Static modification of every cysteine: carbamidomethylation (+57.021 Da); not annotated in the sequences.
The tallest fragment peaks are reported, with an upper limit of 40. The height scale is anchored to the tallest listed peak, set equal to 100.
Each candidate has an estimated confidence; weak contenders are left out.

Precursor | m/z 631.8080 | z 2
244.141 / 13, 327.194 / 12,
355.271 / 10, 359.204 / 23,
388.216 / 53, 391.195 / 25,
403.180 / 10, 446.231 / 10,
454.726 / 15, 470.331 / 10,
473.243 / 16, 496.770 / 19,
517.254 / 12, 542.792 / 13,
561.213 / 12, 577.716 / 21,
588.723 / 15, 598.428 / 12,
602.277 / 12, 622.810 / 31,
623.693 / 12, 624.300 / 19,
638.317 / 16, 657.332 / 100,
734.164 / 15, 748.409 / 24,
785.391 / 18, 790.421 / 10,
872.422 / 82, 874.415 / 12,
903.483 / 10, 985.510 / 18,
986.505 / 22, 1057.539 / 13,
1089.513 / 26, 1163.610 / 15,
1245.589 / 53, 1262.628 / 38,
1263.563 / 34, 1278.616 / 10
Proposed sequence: NYLSQPSNPSR (confidence 99%)
Elemental formula: C53H83N17O19; Calculated mass: 1261.6051 Da; Mass error: -2.9 ppm; Protein: Endothelial lipase (Lipg, Q9WVG5); Residues: 432-442; Species: Mus musculus; Residues the ladder does not order: N1-Y2, P6-S7, P9-R11
Explained peaks:
* 244.141 = y2-H2O
* 359.204 = y3
* 391.195 = b3
* 473.243 = y4
* 622.810 = p-H2O^2+
* 657.332 = y6
* 785.391 = y7
* 872.422 = y8
* 985.510 = y9
* 986.505 = y9 isotope

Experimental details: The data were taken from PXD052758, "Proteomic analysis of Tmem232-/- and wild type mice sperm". organism=Mus musculus. Sample conditions: material: sperm from caudal epididymis; time: 8 weeks old; multiplexed genotypes: Tmem232 knockout and wild type. The digesting enzyme was trypsin. Measured on timsTOF Pro. The peak lists were processed by MaxQuant, which moves fragments of known charge to their 1+ m/z.